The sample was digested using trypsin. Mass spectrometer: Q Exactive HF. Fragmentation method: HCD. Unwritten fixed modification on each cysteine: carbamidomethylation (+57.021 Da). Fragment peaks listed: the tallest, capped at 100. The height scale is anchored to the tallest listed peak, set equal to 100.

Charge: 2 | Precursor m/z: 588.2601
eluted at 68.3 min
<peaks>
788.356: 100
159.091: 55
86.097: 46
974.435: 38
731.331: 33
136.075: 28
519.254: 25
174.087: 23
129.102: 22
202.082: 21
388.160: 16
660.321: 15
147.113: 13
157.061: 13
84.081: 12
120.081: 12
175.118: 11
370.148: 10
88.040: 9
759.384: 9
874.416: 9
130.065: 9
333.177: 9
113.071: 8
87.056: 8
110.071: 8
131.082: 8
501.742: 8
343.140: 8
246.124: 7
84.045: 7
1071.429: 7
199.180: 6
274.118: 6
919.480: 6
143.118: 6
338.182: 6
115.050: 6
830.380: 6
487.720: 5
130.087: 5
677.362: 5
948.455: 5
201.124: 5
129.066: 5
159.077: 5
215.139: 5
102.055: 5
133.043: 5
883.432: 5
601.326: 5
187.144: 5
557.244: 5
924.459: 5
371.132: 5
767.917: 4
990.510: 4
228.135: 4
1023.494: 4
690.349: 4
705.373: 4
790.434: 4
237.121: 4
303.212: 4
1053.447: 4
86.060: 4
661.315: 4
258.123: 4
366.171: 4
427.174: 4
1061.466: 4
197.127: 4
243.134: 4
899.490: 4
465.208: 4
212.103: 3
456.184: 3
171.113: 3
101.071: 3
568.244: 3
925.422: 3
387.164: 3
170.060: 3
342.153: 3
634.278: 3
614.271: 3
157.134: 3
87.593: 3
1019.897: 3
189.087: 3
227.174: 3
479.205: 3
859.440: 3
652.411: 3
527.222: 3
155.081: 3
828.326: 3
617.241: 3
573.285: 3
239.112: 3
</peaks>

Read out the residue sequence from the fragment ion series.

Neutral precursor mass: 1174.506 Da, from m/z 588.2601 at charge 2+.

Reading the y ions from the C-terminus, with water plus a proton (19.018) as the start:
y1 147.113: +128.095 = K
y ion 333.177: +186.064 = a gap consistent with W, or A + D, or E + G
y ion 519.254: +186.077 = W
y ion 634.278: +115.024 = D
y ion 731.331: +97.053 = P
y ion 788.356: +57.025 = G
y ion 974.435: +186.079 = W
y ion 1061.466: +87.031 = S
From the final y ion to the full peptide (MH+): 114.05 = N

Series: b; read from: N-terminus; start: a proton (1.007):
b2 202.082: +201.075 = a gap consistent with N + S
b3 388.160: +186.078 = W

These steps get as far as NSWGPDW<186.064>K, leaving the gaps open.

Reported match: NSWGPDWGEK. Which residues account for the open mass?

Gap 186.064 -> GE (186.064)
Total: 1174.504 Da calculated, 1174.506 Da from the precursor.

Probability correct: 0.99
Ion assignments:
ion	m/z
y(7)	788.356
imm W	159.091
y(8)	974.435
y(6)	731.331
y(4)	519.254
a(2)	174.087
y(1)-H2O	129.102
b(2)	202.082
b(3)	388.160
y(1)	147.113
imm K-NH3	84.081
b(3)-H2O	370.148
imm D	88.040
y(3)	333.177
a(1)	87.056
int. SW-CO	246.124
imm E-H2O	84.045
int. SW	274.118
y(8) 2+	487.720
y(1)-NH3	130.087
imm E	102.055
b(3)-NH3	371.132
y(6) 2+	366.171
b(4)-H2O	427.174
y(9)	1061.466
int. WGPD	456.184
y(5)	634.278
y(8)-NH3 2+	479.205
int. GP	155.081